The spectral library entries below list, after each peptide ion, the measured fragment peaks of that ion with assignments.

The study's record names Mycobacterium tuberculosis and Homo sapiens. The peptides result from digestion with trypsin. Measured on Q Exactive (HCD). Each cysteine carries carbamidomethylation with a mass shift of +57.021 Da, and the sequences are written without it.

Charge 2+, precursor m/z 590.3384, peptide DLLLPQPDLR
101.0708,6 = imm. Q
102.0548,3
110.0713,5
112.0867,3 = imm. R-NH3
115.0864,7
116.0703,4
120.0804,26
129.1019,10
130.0863,6
136.0752,25
141.1017,4
143.1169,5
147.1122,6
158.0916,5 = y1-NH3+
159.0909,11
169.0968,2
169.1328,9
171.1121,5
173.1277,5
175.1181,24 = y1+
183.1124,4
183.1491,5 = internal LP-CO
186.1234,3
187.1430,4
197.1278,7
198.1231,5 = internal PQ-CO
199.1795,6 = internal LL-CO
201.1225,75 = a2+
211.1432,5 = internal LP
213.0863,6 = internal PD
215.1383,4
217.0808,3
226.1175,15 = internal PQ
227.1739,4 = internal LL
229.1171,100 = b2+
233.1636,4
242.1492,4
249.1586,3
256.0913,3
271.1750,4 = y2-NH3+
275.1696,5
288.2017,71 = y2+
296.1951,4
297.1792,5
326.1695,4 = internal PDL
342.2007,28 = b3+
363.1988,4 = y6++
388.2529,4
483.2532,11 = y4-NH3+
500.2808,19 = y4+
508.2661,3
523.2623,3
628.3395,5 = y5+
658.3571,3
664.3970,3
725.3906,95 = y6+
771.4462,5
775.4297,3
792.4591,3
793.4577,3
838.4755,15 = y7+
870.4987,5
951.5684,6
952.5556,3
Estimated probability: 0.99